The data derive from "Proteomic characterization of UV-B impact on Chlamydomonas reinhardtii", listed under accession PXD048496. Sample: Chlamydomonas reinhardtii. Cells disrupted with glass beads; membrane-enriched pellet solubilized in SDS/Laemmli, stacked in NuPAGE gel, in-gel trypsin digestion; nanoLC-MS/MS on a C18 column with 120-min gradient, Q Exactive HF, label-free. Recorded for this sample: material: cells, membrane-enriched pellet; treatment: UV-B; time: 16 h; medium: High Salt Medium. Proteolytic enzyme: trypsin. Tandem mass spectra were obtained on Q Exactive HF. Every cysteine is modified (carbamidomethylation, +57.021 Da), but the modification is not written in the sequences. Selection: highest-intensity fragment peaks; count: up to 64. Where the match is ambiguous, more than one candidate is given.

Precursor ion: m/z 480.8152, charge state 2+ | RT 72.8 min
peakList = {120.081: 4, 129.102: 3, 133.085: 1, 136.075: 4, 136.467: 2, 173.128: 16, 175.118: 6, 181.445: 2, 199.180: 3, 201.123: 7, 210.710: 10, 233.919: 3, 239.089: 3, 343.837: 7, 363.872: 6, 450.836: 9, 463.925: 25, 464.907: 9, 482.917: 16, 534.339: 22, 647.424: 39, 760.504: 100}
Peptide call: TVLLFVIR
Probability correct: 0.99
Chemical formula: C47H81N11O10; Share of listed intensity explained: 65%; Bond coverage: 4 of 7; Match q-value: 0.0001; Organism: Chlamydomonas reinhardtii; Precursor neutral mass: 959.616 Da; Order not fixed by the main ion series: T1-V2, F5-I7
Peak assignments: {"y6": 760.504, "y5": 647.424, "y4": 534.339, "a2": 173.128, "b2": 201.123, "y1": 175.118, "imm F": 120.081}